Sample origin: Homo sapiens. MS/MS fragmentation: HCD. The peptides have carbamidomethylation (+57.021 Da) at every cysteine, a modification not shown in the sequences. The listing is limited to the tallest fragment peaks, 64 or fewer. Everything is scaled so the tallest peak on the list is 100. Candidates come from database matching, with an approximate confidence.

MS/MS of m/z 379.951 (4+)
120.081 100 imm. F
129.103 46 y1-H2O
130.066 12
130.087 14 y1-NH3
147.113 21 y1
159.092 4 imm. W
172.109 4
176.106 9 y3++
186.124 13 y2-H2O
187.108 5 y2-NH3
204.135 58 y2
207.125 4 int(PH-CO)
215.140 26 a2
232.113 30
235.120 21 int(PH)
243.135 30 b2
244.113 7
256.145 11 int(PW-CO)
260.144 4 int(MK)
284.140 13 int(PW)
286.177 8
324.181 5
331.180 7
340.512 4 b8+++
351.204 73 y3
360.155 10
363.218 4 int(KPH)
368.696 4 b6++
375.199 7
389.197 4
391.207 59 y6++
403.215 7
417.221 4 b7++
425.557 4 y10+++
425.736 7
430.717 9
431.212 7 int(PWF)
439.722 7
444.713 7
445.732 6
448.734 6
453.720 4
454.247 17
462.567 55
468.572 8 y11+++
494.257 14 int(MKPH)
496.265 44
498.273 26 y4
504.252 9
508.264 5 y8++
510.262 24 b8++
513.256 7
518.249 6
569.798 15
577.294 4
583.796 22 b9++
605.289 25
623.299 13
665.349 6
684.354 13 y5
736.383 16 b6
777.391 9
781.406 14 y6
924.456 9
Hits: {"IEMKPHPWFFGK": 0.99}
Modified residues: none
Formula: C75H105N17O15S
Theoretical neutral mass: 1515.7697 Da
Explained intensity: 65%
Protein match: Growth factor receptor-bound protein 2 (GRB2, P62993)
Location: 53-64
Precursor neutral mass: 1515.775 Da